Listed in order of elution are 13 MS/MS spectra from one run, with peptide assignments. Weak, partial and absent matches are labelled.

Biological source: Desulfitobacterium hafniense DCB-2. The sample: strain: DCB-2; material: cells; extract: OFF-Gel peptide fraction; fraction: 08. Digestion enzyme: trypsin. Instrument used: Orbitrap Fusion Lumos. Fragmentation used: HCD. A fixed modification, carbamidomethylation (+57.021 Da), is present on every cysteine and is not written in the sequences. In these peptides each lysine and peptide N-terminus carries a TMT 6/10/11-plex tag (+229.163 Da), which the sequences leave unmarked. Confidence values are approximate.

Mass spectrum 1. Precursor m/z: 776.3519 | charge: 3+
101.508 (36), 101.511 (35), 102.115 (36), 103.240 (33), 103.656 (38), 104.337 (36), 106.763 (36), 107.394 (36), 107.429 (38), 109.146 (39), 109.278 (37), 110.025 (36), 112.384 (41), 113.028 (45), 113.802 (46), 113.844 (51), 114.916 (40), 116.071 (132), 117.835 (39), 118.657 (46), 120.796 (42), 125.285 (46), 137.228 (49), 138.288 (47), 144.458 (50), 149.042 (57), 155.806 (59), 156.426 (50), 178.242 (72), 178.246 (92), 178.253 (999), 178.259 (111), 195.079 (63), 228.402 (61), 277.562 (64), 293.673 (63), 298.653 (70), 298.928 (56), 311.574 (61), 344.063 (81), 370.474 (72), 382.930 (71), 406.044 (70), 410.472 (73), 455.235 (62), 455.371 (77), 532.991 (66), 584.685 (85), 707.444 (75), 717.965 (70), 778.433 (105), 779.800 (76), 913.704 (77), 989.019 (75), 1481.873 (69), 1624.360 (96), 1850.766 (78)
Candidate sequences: no peptide assigned

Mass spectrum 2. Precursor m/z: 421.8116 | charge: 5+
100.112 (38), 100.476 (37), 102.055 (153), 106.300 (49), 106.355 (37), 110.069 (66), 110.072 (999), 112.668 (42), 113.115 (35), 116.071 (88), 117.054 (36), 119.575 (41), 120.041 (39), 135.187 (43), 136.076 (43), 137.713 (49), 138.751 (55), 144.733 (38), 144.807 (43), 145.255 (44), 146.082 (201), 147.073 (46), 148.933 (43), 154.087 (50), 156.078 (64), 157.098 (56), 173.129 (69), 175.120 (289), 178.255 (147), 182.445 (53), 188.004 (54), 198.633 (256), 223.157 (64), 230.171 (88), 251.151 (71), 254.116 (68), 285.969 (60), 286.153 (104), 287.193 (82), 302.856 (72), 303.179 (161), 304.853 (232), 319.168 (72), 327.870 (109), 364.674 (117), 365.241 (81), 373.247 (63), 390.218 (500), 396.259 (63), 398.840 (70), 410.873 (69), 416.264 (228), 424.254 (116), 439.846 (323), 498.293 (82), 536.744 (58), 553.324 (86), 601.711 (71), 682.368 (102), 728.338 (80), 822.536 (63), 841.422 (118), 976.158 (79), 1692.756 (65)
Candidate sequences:
1. GHSCGLHTTNEEHIQR	very high, 99%
Mods: only the fixed ones
Molecular formula: C83[13C]4H138N29[15N]O29S
Source protein: Aldehyde dehydrogenase domain-containing protein (Dhaf_0190, B8FZH5)
Residues: 411-426
Residues whose order the peaks leave open: S3-G5, H7-E11
Assigned peaks:
100.112 38 unknown
100.476 37 unknown
102.055 153 imm. E
106.300 49 unknown
106.355 37 unknown
110.069 66 unknown
110.072 999 imm. H
112.668 42 unknown
113.115 35 unknown
116.071 88 unknown
117.054 36 unknown
119.575 41 unknown
120.041 39 unknown
135.187 43 unknown
136.076 43 unknown
137.713 49 unknown
138.751 55 unknown
144.733 38 unknown
144.807 43 unknown
145.255 44 unknown
146.082 201 unknown
147.073 46 unknown
148.933 43 unknown
154.087 50 unknown
156.078 64 unknown
157.098 56 unknown
173.129 69 unknown
175.120 289 y_1
178.255 147 unknown
182.445 53 unknown
188.004 54 unknown
198.633 256 unknown
223.157 64 unknown
230.171 88 intact tag
251.151 71 unknown
254.116 68 unknown
285.969 60 unknown
286.153 104 y_2-NH3
287.193 82 b_1
302.856 72 unknown
303.179 161 y_2
304.853 232 unknown
319.168 72 unknown
327.870 109 unknown
364.674 117 b_5²⁺
365.241 81 unknown
373.247 63 unknown
390.218 500 unknown
396.259 63 a_2
398.840 70 unknown
410.873 69 unknown
416.264 228 y_3
424.254 116 b_2
439.846 323 unknown
498.293 82 unknown
536.744 58 unknown
553.324 86 y_4
601.711 71 unknown
682.368 102 y_5
728.338 80 b_5
822.536 63 unknown
841.422 118 b_6
976.158 79 unknown
1692.756 65 unknown

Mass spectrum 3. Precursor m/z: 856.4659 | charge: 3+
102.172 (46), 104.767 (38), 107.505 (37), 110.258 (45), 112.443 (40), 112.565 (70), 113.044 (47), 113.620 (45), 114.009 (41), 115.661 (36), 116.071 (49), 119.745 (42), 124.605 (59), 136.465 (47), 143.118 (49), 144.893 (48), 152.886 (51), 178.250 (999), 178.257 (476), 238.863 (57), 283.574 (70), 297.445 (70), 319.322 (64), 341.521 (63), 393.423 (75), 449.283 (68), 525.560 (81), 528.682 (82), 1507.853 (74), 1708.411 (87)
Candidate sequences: none found

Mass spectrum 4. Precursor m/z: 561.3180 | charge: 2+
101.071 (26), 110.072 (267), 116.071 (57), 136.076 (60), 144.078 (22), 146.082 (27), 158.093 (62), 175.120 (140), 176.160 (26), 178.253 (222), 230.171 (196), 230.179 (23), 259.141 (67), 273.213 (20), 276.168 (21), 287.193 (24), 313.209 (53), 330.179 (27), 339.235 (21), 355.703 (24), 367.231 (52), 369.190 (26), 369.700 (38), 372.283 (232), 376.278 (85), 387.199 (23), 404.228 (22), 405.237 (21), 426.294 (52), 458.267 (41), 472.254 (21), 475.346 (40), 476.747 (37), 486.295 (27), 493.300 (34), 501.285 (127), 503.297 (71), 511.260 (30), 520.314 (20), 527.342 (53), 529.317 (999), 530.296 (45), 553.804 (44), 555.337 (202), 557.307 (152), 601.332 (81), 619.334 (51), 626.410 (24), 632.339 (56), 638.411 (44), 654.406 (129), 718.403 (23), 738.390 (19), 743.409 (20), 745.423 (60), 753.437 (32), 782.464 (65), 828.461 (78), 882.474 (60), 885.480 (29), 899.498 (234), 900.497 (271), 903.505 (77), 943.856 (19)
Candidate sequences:
1. M[Oxidation]IELNTR	high, 85%
Mods: oxidation on M1
Molecular formula: C44[13C]4H85N12[15N]O15S
Source protein: Molybdopterin oxidoreductase (Dhaf_2348, B8FTE5)
Residues: 90-96
Residues whose order the peaks leave open: L4-N5
Assigned peaks:
101.071 26 unknown
110.072 267 unknown
116.071 57 unknown
136.076 60 unknown
144.078 22 unknown
146.082 27 unknown
158.093 62 y_1-NH3
175.120 140 y_1
176.160 26 unknown
178.253 222 unknown
230.171 196 intact tag
230.179 23 unknown
259.141 67 y_2-NH3
273.213 20 unknown
276.168 21 y_2
287.193 24 unknown
313.209 53 unknown
330.179 27 unknown
339.235 21 unknown
355.703 24 unknown
367.231 52 unknown
369.190 26 unknown
369.700 38 unknown
372.283 232 unknown
376.278 85 unknown
387.199 23 unknown
404.228 22 unknown
405.237 21 unknown
426.294 52 b_2-CH4SO
458.267 41 unknown
472.254 21 unknown
475.346 40 unknown
476.747 37 unknown
486.295 27 unknown
493.300 34 unknown
501.285 127 unknown
503.297 71 y_4
511.260 30 unknown
520.314 20 unknown
527.342 53 unknown
529.317 999 prec-CH4SO²⁺
530.296 45 unknown
553.804 44 unknown
555.337 202 b_3-CH4SO
557.307 152 unknown
601.332 81 unknown
619.334 51 b_3
626.410 24 unknown
632.339 56 y_5
638.411 44 unknown
654.406 129 unknown
718.403 23 unknown
738.390 19 unknown
743.409 20 unknown
745.423 60 y_6
753.437 32 unknown
782.464 65 b_5-CH4SO
828.461 78 unknown
882.474 60 unknown
885.480 29 unknown
899.498 234 unknown
900.497 271 unknown
903.505 77 unknown
943.856 19 unknown

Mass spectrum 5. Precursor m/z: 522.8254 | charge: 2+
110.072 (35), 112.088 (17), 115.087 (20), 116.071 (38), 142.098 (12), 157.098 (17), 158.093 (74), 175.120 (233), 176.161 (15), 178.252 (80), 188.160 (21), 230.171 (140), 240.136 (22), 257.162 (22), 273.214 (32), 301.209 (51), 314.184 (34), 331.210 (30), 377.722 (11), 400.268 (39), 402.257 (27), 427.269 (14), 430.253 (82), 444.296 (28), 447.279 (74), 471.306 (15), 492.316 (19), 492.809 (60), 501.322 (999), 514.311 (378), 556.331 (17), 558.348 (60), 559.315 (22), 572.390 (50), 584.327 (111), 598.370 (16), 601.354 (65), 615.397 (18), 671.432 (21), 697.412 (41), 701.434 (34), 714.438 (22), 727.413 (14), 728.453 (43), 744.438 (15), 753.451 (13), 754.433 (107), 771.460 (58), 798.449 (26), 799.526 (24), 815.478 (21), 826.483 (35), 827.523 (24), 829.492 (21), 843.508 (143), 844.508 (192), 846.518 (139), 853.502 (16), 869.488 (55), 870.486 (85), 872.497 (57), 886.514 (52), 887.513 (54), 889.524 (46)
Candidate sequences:
1. LGGGSGLVR	moderate, 65%
2. LGGGSLGVR	very low, 15%
The order of two neighbouring residues is in doubt.
Assigned peaks (top candidate):
110.072 35 unknown
112.088 17 imm. R-NH3
115.087 20 unknown
116.071 38 unknown
142.098 12 unknown
157.098 17 unknown
158.093 74 y_1-NH3
175.120 233 y_1
176.161 15 unknown
178.252 80 unknown
188.160 21 unknown
230.171 140 intact tag
240.136 22 unknown
257.162 22 y_2-NH3
273.214 32 unknown
301.209 51 unknown
314.184 34 y_7-H2O²⁺
331.210 30 unknown
377.722 11 unknown
400.268 39 unknown
402.257 27 unknown
427.269 14 y_4-NH3
430.253 82 unknown
444.296 28 y_4
447.279 74 unknown
471.306 15 unknown
492.316 19 unknown
492.809 60 unknown
501.322 999 unknown
514.311 378 unknown
556.331 17 unknown
558.348 60 unknown
559.315 22 unknown
572.390 50 unknown
584.327 111 unknown
598.370 16 unknown
601.354 65 b_5
615.397 18 unknown
671.432 21 unknown
697.412 41 unknown
701.434 34 unknown
714.438 22 unknown
727.413 14 unknown
728.453 43 unknown
744.438 15 unknown
753.451 13 b_7-H2O
754.433 107 unknown
771.460 58 b_7
798.449 26 unknown
799.526 24 unknown
815.478 21 unknown
826.483 35 unknown
827.523 24 unknown
829.492 21 unknown
843.508 143 unknown
844.508 192 unknown
846.518 139 unknown
853.502 16 unknown
869.488 55 unknown
870.486 85 unknown
872.497 57 unknown
886.514 52 unknown
887.513 54 unknown
889.524 46 unknown

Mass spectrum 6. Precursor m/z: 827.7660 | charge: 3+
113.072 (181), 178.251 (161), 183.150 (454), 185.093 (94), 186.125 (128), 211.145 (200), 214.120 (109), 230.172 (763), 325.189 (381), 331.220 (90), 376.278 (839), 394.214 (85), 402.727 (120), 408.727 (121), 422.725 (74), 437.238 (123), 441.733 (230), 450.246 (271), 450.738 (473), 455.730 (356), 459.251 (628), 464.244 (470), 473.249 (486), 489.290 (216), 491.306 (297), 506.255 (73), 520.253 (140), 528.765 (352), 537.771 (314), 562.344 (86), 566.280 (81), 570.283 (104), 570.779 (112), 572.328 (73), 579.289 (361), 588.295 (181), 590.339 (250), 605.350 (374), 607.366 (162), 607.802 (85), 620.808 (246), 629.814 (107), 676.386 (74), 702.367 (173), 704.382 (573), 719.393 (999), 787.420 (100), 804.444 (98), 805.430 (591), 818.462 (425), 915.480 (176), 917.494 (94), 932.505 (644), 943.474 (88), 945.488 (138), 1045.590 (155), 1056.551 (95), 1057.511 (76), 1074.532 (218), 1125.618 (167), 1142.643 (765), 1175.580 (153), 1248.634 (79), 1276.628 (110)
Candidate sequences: no confident match

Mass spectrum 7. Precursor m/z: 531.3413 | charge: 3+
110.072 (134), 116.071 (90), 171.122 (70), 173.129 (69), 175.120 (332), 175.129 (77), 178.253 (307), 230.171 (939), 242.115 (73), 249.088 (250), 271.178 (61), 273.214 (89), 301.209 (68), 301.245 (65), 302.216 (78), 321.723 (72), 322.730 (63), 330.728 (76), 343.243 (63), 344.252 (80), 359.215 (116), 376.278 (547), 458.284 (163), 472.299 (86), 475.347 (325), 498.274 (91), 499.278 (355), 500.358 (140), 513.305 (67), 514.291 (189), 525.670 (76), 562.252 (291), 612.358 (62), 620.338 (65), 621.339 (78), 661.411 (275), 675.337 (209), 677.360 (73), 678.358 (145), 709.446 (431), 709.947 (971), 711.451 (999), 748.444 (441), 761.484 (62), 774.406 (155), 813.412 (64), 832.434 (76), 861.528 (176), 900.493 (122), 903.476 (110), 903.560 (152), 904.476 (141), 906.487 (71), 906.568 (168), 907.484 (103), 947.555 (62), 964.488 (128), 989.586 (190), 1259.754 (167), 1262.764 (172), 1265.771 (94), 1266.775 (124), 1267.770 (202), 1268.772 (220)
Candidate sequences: none found

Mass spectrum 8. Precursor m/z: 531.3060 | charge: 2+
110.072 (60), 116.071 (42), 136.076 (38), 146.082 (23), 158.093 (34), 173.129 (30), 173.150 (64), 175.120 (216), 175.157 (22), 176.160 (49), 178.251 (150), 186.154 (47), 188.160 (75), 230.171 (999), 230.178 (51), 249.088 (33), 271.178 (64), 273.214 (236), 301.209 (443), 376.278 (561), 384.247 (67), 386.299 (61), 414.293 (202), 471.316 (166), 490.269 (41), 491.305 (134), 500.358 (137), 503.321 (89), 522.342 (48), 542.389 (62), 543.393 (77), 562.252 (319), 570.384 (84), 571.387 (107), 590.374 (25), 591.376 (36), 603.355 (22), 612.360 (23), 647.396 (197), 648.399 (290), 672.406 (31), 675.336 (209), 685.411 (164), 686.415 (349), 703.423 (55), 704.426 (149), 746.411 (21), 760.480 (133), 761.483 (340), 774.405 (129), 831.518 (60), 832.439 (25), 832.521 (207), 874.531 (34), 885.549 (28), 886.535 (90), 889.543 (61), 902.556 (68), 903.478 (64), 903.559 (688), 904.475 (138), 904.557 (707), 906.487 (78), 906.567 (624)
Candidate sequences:
1. CGDIVLR	moderate, 65%
Assigned peaks:
110.072 60 unknown
116.071 42 unknown
136.076 38 unknown
146.082 23 unknown
158.093 34 y_1-NH3
173.129 30 unknown
173.150 64 unknown
175.120 216 y_1
175.157 22 unknown
176.160 49 unknown
178.251 150 unknown
186.154 47 unknown
188.160 75 unknown
230.171 999 intact tag
230.178 51 unknown
249.088 33 unknown
271.178 64 y_2-NH3
273.214 236 unknown
301.209 443 unknown
376.278 561 unknown
384.247 67 unknown
386.299 61 unknown
414.293 202 unknown
471.316 166 unknown
490.269 41 unknown
491.305 134 unknown
500.358 137 y_4
503.321 89 unknown
522.342 48 unknown
542.389 62 unknown
543.393 77 unknown
562.252 319 b_3
570.384 84 unknown
571.387 107 unknown
590.374 25 unknown
591.376 36 unknown
603.355 22 unknown
612.360 23 unknown
647.396 197 unknown
648.399 290 unknown
672.406 31 y_6
675.336 209 b_4
685.411 164 unknown
686.415 349 unknown
703.423 55 unknown
704.426 149 unknown
746.411 21 a_5
760.480 133 unknown
761.483 340 unknown
774.405 129 b_5
831.518 60 unknown
832.439 25 unknown
832.521 207 unknown
874.531 34 unknown
885.549 28 unknown
886.535 90 unknown
889.543 61 unknown
902.556 68 unknown
903.478 64 unknown
903.559 688 unknown
904.475 138 unknown
904.557 707 unknown
906.487 78 unknown
906.567 624 unknown

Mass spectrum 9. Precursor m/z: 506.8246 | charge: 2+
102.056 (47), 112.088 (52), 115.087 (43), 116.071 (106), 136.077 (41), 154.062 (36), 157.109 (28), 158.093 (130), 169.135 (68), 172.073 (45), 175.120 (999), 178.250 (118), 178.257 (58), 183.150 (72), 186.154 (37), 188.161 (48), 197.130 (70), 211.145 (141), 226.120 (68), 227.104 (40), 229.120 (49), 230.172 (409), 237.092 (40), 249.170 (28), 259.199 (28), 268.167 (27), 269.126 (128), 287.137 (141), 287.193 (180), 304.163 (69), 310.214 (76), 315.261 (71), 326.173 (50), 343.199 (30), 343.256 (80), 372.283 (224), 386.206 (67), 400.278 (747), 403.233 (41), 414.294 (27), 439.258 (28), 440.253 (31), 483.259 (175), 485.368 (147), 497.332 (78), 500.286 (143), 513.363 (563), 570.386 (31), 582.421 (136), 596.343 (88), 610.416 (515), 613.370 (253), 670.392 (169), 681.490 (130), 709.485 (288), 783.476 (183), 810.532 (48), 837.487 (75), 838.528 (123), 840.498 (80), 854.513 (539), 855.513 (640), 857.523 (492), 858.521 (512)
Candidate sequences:
1. LGIPVER	high, 85%
2. GLPLVER	very low, 5%
The fragments do not clearly separate these candidates.
Mods: only the fixed ones
Molecular formula: C43[13C]4H82N11[15N]O12
Source protein: DEAD/DEAH box helicase domain protein (Dhaf_0631, B8FV51)
Residues: 361-367
Residues whose order the peaks leave open: none
Assigned peaks (top candidate):
102.056 47 imm. E
112.088 52 imm. R-NH3
115.087 43 unknown
116.071 106 unknown
136.077 41 unknown
154.062 36 unknown
157.109 28 y_1-H2O
158.093 130 y_1-NH3
169.135 68 int. PV-CO
172.073 45 unknown
175.120 999 y_1
178.250 118 unknown
178.257 58 unknown
183.150 72 int. IP-CO
186.154 37 unknown
188.161 48 unknown
197.130 70 int. PV
211.145 141 int. IP
226.120 68 unknown
227.104 40 unknown
229.120 49 int. VE
230.172 409 intact tag
237.092 40 unknown
249.170 28 unknown
259.199 28 unknown
268.167 27 int. GIP
269.126 128 unknown
287.137 141 y_2-NH3
287.193 180 unknown
304.163 69 y_2
310.214 76 int. IPV
315.261 71 a_1
326.173 50 int. PVE
343.199 30 unknown
343.256 80 b_1
372.283 224 a_2
386.206 67 y_3-NH3
400.278 747 b_2
403.233 41 y_3
414.294 27 unknown
439.258 28 int. IPVE
440.253 31 unknown
483.259 175 y_4-NH3
485.368 147 a_3
497.332 78 unknown
500.286 143 y_4
513.363 563 b_3
570.386 31 unknown
582.421 136 a_4
596.343 88 y_5-NH3
610.416 515 b_4
613.370 253 y_5
670.392 169 y_6
681.490 130 a_5
709.485 288 b_5
783.476 183 unknown
810.532 48 a_6
837.487 75 unknown
838.528 123 b_6
840.498 80 unknown
854.513 539 unknown
855.513 640 unknown
857.523 492 unknown
858.521 512 unknown

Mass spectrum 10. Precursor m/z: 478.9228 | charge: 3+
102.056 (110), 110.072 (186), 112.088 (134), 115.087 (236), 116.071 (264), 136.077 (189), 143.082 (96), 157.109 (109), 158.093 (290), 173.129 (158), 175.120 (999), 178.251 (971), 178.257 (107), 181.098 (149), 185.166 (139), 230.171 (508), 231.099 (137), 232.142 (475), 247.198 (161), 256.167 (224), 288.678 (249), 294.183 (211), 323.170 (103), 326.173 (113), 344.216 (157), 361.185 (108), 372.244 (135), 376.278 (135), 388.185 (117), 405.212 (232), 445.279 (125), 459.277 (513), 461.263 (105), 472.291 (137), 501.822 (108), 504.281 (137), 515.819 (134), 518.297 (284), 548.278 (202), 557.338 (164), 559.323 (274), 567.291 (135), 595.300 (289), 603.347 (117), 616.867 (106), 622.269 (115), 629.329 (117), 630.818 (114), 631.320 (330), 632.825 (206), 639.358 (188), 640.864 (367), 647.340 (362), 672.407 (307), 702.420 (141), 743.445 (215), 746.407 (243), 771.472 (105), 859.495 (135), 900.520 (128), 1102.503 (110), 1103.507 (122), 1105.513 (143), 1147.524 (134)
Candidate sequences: unassigned

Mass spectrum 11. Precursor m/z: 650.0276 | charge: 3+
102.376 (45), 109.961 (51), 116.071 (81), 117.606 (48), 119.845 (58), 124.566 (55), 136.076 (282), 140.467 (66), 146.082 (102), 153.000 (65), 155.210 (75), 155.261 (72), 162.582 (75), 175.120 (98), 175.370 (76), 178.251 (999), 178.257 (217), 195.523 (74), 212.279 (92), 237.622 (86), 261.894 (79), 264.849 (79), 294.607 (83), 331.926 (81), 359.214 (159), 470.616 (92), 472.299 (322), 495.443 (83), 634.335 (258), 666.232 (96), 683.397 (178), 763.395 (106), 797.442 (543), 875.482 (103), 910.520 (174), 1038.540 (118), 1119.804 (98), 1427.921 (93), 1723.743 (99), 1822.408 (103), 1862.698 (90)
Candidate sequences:
1. ELPGGNIYIQPFTNR	high, 90%
Mods: only the fixed ones
Molecular formula: C86[13C]4H139N22[15N]O25
Source protein: DUF3786 domain-containing protein (Dhaf_3721, B8FRH7)
Residues: 92-106
Residues whose order the peaks leave open: P3-G5, I9-Q10, P11-N14
Assigned peaks:
102.376 45 unknown
109.961 51 unknown
116.071 81 unknown
117.606 48 unknown
119.845 58 unknown
124.566 55 unknown
136.076 282 imm. Y
140.467 66 unknown
146.082 102 unknown
153.000 65 unknown
155.210 75 unknown
155.261 72 unknown
162.582 75 unknown
175.120 98 y_1
175.370 76 unknown
178.251 999 unknown
178.257 217 unknown
195.523 74 unknown
212.279 92 unknown
237.622 86 unknown
261.894 79 unknown
264.849 79 unknown
294.607 83 unknown
331.926 81 unknown
359.214 159 b_1
470.616 92 unknown
472.299 322 b_2
495.443 83 unknown
634.335 258 y_5
666.232 96 unknown
683.397 178 b_5
763.395 106 unknown
797.442 543 b_6
875.482 103 y_7
910.520 174 b_7
1038.540 118 y_8
1119.804 98 unknown
1427.921 93 unknown
1723.743 99 unknown
1822.408 103 unknown
1862.698 90 unknown

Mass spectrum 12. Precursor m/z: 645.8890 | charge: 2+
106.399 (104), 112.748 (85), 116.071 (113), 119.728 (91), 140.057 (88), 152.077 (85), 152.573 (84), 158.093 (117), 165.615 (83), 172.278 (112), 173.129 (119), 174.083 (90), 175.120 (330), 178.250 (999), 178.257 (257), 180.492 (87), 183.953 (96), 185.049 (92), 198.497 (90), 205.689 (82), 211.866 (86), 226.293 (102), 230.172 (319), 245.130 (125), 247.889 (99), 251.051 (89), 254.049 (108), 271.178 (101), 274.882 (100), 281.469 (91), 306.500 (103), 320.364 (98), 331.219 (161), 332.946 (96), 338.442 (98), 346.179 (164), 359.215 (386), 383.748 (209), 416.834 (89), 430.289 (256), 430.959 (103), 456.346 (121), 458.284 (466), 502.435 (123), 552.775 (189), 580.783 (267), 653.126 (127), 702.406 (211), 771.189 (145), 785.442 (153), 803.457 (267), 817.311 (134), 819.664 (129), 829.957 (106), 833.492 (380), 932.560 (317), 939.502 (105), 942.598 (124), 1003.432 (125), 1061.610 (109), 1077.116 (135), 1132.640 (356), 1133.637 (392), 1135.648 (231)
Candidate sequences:
1. EVPFTLSLR	moderate, 75%
Assigned peaks:
106.399 104 unknown
112.748 85 unknown
116.071 113 unknown
119.728 91 unknown
140.057 88 unknown
152.077 85 unknown
152.573 84 unknown
158.093 117 y_1-NH3
165.615 83 unknown
172.278 112 unknown
173.129 119 unknown
174.083 90 unknown
175.120 330 y_1
178.250 999 unknown
178.257 257 unknown
180.492 87 unknown
183.953 96 unknown
185.049 92 unknown
198.497 90 unknown
205.689 82 unknown
211.866 86 unknown
226.293 102 unknown
230.172 319 intact tag
245.130 125 unknown
247.889 99 unknown
251.051 89 unknown
254.049 108 unknown
271.178 101 y_2-NH3
274.882 100 unknown
281.469 91 unknown
306.500 103 unknown
320.364 98 unknown
331.219 161 a_1
332.946 96 unknown
338.442 98 unknown
346.179 164 int. PFT
359.215 386 b_1
383.748 209 unknown
416.834 89 unknown
430.289 256 a_2
430.959 103 unknown
456.346 121 unknown
458.284 466 b_2
502.435 123 unknown
552.775 189 unknown
580.783 267 unknown
653.126 127 unknown
702.406 211 b_4
771.189 145 unknown
785.442 153 b_5-H2O
803.457 267 b_5
817.311 134 unknown
819.664 129 unknown
829.957 106 unknown
833.492 380 y_7
932.560 317 y_8
939.502 105 unknown
942.598 124 unknown
1003.432 125 unknown
1061.610 109 unknown
1077.116 135 unknown
1132.640 356 unknown
1133.637 392 unknown
1135.648 231 unknown

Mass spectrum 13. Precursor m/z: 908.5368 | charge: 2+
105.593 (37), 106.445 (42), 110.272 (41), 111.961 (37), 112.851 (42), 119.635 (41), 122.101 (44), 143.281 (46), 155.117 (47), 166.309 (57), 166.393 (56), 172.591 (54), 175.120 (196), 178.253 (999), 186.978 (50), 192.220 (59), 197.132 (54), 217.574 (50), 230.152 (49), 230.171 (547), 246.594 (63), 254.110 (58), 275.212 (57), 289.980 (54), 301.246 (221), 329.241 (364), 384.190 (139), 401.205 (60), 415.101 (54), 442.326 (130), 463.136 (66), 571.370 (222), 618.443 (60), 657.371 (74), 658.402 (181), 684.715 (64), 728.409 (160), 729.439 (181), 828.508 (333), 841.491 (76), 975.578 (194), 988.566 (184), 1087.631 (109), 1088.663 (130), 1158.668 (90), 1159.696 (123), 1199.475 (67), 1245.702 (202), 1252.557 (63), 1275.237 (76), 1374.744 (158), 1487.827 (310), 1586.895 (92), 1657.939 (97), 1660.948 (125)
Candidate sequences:
1. VLESAVFIAPSGAAVR	very high, 99%
Mods: only the fixed ones
Molecular formula: C80[13C]4H139N20[15N]O23
Source protein: Methyl-accepting chemotaxis sensory transducer (Dhaf_3136, B8G098)
Residues: 99-114
Residues whose order the peaks leave open: P10-V15
Assigned peaks:
105.593 37 unknown
106.445 42 unknown
110.272 41 unknown
111.961 37 unknown
112.851 42 unknown
119.635 41 unknown
122.101 44 unknown
143.281 46 unknown
155.117 47 unknown
166.309 57 unknown
166.393 56 unknown
172.591 54 unknown
175.120 196 y_1
178.253 999 unknown
186.978 50 unknown
192.220 59 unknown
197.132 54 unknown
217.574 50 unknown
230.152 49 unknown
230.171 547 intact tag
246.594 63 unknown
254.110 58 unknown
275.212 57 unknown
289.980 54 unknown
301.246 221 a_1
329.241 364 b_1
384.190 139 int. PSGAA
401.205 60 int. LESA
415.101 54 unknown
442.326 130 b_2
463.136 66 unknown
571.370 222 b_3
618.443 60 unknown
657.371 74 y_7
658.402 181 b_4
684.715 64 unknown
728.409 160 y_8
729.439 181 b_5
828.508 333 b_6
841.491 76 y_9
975.578 194 b_7
988.566 184 y_10
1087.631 109 y_11
1088.663 130 b_8
1158.668 90 y_12
1159.696 123 b_9
1199.475 67 unknown
1245.702 202 y_13
1252.557 63 unknown
1275.237 76 unknown
1374.744 158 y_14
1487.827 310 y_15
1586.895 92 unknown
1657.939 97 unknown
1660.948 125 unknown